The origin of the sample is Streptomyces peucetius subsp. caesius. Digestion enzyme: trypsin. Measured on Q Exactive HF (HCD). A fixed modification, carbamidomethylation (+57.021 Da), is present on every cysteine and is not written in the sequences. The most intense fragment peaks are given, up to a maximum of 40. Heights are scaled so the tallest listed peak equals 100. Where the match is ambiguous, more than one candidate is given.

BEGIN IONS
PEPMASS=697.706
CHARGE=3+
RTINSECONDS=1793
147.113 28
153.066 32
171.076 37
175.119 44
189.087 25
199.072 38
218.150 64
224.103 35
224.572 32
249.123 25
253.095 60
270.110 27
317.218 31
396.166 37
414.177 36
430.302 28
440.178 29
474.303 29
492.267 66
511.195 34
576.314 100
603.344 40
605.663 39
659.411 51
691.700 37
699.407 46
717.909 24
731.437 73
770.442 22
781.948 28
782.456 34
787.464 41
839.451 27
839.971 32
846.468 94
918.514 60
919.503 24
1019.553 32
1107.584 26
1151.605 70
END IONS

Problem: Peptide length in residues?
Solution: The peptide has 18 residues.

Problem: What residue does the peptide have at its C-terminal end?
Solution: The residue is arginine (R).

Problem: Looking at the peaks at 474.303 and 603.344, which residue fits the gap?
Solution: The peaks are 129.041 apart, matching glutamate (E) with residue mass 129.043.

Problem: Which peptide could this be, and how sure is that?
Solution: EFHDKLGLPAHDKEVTVR
Est. probability: 99%
Alternatives: none

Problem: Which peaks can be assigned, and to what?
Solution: y1 = 175.119; a2 = 249.123; internal-HD = 253.095; b3-H2O = 396.166; b3 = 414.177; y4 = 474.303; y8++ = 492.267; b4-H2O = 511.195; y10++ = 576.314; y5 = 603.344; y16+++ = 605.663; precursor-H2O+++ = 691.700; y13++ = 717.909; y6 = 731.437; y14++ = 781.948; y14++ iso1 = 782.456; y15++ = 839.451; y7 = 846.468; y10 = 1151.605